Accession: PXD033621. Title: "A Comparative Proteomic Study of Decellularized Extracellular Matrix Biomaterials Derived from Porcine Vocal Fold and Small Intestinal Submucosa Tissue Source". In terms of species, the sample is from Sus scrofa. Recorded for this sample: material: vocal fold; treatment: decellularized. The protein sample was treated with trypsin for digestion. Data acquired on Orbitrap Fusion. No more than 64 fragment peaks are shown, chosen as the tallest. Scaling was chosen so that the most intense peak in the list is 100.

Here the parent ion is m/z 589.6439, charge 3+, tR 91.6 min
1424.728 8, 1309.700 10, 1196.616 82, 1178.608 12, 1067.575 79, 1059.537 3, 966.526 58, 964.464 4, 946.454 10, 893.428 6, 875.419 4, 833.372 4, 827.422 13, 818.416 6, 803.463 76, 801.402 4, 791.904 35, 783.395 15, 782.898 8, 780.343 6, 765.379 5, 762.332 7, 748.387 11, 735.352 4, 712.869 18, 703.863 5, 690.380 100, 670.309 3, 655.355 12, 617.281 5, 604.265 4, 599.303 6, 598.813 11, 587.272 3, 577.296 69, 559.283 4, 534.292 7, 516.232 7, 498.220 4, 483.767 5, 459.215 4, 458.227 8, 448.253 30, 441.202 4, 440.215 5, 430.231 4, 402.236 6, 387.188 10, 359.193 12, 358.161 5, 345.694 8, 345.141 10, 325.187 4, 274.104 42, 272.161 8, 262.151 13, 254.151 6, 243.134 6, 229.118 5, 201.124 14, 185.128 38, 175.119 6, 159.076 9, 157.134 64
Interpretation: LASADIETYLLEK[+58.0055]SR (confidence 75%)
Precursor neutral mass: 1765.910 Da
What each peak is: 690.380 = y5 | 1196.616 = y9 | 1067.575 = y8 | 803.463 = y6 | 577.296 = y4 | 157.134 = a2 | 966.526 = y7 | 274.104 = int. SAD | 185.128 = b2 | 791.904 = y13 2+ | 448.253 = y3 | 712.869 = y11 2+ | 783.395 = b8-H2O | 201.124 = int. DI-CO | 262.151 = y2 | 827.422 = y14 2+ | 655.355 = y10 2+ | 1178.608 = y9-H2O | 748.387 = y12 2+ | 598.813 = y9 2+ | 387.188 = int. SADI | 1309.700 = y10 | 345.141 = int. ASAD | 946.454 = b9-H2O | 159.076 = int. AS | 458.227 = b5 | 272.161 = b3 | 345.694 = y5 2+ | 1424.728 = y11 | 782.898 = y13-H2O 2+ | 534.292 = y8 2+ | 402.236 = y6 2+ | 254.151 = b3-H2O | 818.416 = y14-H2O 2+ | 175.119 = y1 | 243.134 = int. IE | 440.215 = b5-H2O | 229.118 = int. DI | 703.863 = y11-H2O 2+ | 358.161 = int. DIE | 483.767 = y7 2+ | 964.464 = b9 | 559.283 = y4-H2O | 430.231 = a5 | 325.187 = b4-H2O | 801.402 = b8 | 1059.537 = b10-H2O